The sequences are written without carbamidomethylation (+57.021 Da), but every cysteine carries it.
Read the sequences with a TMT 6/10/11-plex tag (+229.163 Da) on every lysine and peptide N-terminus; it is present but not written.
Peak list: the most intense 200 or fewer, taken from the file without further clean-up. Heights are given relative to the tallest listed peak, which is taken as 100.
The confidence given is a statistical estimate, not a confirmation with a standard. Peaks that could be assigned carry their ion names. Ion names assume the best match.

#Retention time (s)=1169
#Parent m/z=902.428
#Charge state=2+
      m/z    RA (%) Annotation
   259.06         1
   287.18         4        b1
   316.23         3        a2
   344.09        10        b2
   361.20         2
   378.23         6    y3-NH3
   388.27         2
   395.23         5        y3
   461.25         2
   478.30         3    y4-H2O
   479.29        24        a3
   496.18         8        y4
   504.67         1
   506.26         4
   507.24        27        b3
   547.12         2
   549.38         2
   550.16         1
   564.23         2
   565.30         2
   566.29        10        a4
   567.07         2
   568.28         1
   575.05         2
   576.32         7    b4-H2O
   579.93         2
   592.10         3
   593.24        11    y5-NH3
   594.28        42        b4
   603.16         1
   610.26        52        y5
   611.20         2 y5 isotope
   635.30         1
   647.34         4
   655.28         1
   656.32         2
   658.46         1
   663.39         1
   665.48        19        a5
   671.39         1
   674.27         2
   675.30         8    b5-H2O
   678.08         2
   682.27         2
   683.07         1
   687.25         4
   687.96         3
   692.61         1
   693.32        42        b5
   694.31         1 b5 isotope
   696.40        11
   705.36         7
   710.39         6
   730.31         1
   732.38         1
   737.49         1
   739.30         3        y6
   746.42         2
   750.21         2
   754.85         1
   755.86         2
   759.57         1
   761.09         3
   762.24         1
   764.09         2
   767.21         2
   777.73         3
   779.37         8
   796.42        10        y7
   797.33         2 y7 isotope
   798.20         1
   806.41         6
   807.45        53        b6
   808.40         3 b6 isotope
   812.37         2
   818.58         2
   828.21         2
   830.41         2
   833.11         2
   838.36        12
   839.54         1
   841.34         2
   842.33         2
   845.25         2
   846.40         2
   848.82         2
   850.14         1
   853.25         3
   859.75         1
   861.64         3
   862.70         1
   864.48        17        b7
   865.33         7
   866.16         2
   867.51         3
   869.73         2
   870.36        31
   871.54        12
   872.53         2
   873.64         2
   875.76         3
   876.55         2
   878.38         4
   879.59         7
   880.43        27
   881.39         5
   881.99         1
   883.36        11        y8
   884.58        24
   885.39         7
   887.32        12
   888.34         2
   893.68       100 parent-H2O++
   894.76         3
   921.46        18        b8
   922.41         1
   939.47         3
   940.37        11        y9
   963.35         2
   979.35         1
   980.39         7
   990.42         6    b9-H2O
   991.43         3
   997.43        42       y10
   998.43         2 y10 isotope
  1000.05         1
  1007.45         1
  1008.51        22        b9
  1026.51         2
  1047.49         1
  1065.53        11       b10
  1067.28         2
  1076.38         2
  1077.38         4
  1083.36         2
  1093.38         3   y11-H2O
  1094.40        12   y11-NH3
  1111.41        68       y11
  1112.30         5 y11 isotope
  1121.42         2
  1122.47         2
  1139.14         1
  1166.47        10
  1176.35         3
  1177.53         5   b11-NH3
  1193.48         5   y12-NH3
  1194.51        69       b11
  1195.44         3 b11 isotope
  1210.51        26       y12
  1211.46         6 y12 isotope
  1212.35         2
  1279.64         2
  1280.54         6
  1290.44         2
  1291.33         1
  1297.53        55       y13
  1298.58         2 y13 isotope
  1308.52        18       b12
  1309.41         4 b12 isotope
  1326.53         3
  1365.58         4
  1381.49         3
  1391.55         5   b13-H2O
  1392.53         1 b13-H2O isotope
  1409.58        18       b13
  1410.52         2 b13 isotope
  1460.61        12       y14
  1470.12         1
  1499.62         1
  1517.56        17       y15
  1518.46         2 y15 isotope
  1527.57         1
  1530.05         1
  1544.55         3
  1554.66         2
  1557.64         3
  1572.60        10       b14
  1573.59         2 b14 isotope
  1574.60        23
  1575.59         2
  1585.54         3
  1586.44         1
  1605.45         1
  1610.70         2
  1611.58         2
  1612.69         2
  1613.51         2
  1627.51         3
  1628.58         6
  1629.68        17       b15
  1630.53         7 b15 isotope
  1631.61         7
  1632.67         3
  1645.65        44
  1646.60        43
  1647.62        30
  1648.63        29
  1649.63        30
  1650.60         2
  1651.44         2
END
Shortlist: {"GGYSVNGGSGENTYGR": "99%"}
Matched intensity: 60%
Order taken from the database: none

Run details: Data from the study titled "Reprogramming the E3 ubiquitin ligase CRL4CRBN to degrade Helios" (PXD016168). Source organism: Homo sapiens. Sample details: run type: fraction series; strain: Jurkat; material: cells; health: T-cell acute lymphoblastic leukemia cell line; time: 4 hours; tmt channels: vehicle (DMSO) x3, ALV1 1 µM, ALV2 1 µM; fraction: 5. Cleavage enzyme: trypsin. Fragmentation was carried out by CID, with Orbitrap Fusion Lumos as the instrument. Expect fragment mass errors of up to 0.5 m/z.